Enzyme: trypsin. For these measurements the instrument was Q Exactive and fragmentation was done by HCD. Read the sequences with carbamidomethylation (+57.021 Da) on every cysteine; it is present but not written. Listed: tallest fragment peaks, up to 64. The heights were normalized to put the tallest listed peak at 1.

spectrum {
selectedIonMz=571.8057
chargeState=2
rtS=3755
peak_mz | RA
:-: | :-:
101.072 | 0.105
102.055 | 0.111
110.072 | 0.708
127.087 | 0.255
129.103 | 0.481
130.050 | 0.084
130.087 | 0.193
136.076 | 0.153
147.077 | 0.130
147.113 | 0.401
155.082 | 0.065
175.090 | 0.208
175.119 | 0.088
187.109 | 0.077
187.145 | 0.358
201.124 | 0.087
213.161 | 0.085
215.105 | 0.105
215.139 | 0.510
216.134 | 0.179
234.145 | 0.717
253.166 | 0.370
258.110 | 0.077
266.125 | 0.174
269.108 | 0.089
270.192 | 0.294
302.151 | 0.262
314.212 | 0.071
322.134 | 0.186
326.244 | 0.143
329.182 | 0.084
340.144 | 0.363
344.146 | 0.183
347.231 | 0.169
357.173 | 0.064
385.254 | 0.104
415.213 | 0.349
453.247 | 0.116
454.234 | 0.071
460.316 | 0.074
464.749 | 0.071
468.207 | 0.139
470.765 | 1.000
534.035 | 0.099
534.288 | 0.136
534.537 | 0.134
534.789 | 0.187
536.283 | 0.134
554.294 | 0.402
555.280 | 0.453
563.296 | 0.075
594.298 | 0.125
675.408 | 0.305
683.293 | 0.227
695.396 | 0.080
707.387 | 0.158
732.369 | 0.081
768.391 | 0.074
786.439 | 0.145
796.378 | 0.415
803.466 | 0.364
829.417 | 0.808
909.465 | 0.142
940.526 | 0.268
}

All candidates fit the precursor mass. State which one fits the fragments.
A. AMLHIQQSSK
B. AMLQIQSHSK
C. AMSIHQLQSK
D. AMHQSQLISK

Choice D (AMHQSQLISK). Totals of matched b and y ions: 6 for A, 6 for B, 6 for C and 14 for D.

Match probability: 0.99
Peak identities:
mz,ion
147.113,y1
234.145,y2
347.231,y3
460.316,y4
675.408,y6
803.466,y7
940.526,y8
470.765,y8++
536.283,y9++
340.144,b3
468.207,b4
683.293,b6
796.378,b7
909.465,b8
129.103,y1-H2O
130.087,y1-NH3
216.134,y2-H2O
786.439,y7-NH3
322.134,b3-H2O
175.090,a2
563.296,precursor-NH3++
201.124,int IS
266.125,int HQ
269.108,int MH
329.182,int SQL
101.072,imm(Q)
110.072,imm(H)